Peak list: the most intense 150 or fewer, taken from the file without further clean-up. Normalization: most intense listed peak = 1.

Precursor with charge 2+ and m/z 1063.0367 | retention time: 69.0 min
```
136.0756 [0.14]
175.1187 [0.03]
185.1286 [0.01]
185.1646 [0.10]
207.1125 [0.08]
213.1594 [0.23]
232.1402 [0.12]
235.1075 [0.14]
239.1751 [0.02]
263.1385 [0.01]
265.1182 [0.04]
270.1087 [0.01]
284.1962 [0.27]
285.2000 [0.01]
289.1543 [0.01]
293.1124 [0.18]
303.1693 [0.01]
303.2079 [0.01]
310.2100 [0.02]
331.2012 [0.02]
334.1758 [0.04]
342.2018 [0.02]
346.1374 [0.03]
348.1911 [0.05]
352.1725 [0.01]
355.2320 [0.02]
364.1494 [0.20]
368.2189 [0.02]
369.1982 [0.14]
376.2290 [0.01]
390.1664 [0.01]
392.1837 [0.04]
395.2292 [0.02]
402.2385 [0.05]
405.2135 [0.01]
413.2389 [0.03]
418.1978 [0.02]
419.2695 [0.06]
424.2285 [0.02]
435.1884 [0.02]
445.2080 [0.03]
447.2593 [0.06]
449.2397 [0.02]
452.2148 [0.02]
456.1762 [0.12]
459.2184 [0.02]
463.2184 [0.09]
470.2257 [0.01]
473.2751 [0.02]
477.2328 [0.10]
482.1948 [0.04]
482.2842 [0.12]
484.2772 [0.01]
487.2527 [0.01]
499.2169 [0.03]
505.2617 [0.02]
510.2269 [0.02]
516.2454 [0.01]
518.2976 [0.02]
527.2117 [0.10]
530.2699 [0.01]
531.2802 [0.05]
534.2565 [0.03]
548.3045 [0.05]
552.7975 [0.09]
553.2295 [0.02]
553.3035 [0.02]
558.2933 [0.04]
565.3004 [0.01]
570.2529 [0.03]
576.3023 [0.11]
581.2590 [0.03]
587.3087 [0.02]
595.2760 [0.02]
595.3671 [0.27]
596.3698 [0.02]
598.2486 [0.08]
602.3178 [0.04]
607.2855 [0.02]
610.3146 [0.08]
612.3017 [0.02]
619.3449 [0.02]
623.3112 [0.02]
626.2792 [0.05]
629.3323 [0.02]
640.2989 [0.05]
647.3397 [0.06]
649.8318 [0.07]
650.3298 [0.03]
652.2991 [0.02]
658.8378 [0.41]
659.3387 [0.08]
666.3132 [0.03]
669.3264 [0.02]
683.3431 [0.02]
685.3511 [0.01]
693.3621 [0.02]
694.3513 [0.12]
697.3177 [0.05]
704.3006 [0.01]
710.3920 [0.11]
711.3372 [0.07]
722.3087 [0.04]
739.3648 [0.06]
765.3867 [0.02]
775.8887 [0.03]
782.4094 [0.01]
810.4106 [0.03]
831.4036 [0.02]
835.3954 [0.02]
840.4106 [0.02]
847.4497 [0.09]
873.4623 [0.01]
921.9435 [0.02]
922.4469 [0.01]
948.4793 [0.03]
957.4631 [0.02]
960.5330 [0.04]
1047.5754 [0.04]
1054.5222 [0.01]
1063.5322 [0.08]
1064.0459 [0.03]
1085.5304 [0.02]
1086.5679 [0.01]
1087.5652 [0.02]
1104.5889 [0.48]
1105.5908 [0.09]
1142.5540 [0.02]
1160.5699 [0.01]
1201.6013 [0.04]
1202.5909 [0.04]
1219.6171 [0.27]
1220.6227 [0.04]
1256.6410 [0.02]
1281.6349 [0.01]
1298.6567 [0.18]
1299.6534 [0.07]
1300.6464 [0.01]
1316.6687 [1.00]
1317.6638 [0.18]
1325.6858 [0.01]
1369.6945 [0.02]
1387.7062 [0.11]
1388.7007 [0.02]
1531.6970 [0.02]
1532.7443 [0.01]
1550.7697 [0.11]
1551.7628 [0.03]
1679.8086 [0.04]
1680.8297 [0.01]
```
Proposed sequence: VLAYEYAPNGSLHDILHGR 0.90
Modifications: none
Formula: C96H145N27O28
Explained intensity: 43%
Bond coverage: 15 of 18
Peak labels:
ion	m/z
imm Y	136.0756
y1	175.1187
a2	185.1646
b2	213.1594
y2	232.1402
b3	284.1962
b3 iso1	285.2000
internal DIL	342.2018
internal AYE-H2O	346.1374
internal LAY	348.1911
y3-NH3	352.1725
internal AYE	364.1494
y3	369.1982
b4	447.2593
internal YEY	456.1762
internal LAYE	477.2328
y4	482.2842
internal AYEY	527.2117
a5	548.3045
y10++	552.7975
y10++ iso1	553.3035
b5-H2O	558.2933
b5	576.3023
y5	595.3671
y5 iso1	596.3698
y12-NH3++	649.8318
y12-NH3++ iso1	650.3298
y13-NH3++	685.3511
y6-NH3	693.3621
y6	710.3920
b6	739.3648
y15-NH3++	831.4036
y7	847.4497
y8	960.5330
y9	1047.5754
prec-NH3++	1054.5222
y10-NH3	1087.5652
y10	1104.5889
y10 iso1	1105.5908
y11-NH3	1201.6013
y12-NH3	1298.6567
y12-NH3 iso1	1299.6534
y12-NH3 iso2	1300.6464
y13-NH3	1369.6945
y14-NH3	1532.7443

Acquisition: The peptides come from proteins digested with trypsin. Acquired on Q Exactive HF with HCD.